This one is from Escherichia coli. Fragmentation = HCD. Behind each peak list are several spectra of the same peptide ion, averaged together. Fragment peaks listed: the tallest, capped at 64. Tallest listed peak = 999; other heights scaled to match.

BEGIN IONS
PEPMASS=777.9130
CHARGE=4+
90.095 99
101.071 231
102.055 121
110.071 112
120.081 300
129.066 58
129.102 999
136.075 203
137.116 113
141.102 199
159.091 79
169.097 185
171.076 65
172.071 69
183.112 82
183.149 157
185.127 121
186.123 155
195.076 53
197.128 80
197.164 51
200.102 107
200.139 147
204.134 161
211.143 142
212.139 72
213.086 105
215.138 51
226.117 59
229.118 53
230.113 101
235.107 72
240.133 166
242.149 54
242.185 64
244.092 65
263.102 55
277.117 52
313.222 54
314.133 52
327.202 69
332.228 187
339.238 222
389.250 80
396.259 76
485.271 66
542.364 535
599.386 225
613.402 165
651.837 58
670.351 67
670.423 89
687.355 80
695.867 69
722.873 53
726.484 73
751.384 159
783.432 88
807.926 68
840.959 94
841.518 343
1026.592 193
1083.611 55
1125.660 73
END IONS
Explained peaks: 204.134: y2 +GK; 332.228: y3 +K; 542.364: y5 +PL; 613.402: y6 +A; 726.484: y7 +L; 1026.592: y10 +GNE; 1125.660: y11 +V; 229.118: b2 +LD; 129.102: y1-H2O; 186.123: y2-H2O; 339.238: internal PLK; 396.259: internal PLKG; 101.071: imm. Q; 102.055: imm. E; 120.081: imm. F
Best hit: LDANLK(+8)DFEAQLASTETQVGNELAPLKGK, good
Modified residues: a heavy SILAC label on K6
Chemical formula: C129[13C]6H222N34[15N]2O47
Calculated mass: 3107.6230 Da
Explained intensity: 42%
Bonds covered: 8 of 28
From protein: High-affinity zinc uptake system protein ZnuA (znuA, P39172)
Organism: Escherichia coli
Order not shown by the fragments: L1-D2, A3-Q18, G20-E22, P25-L26, G28-K29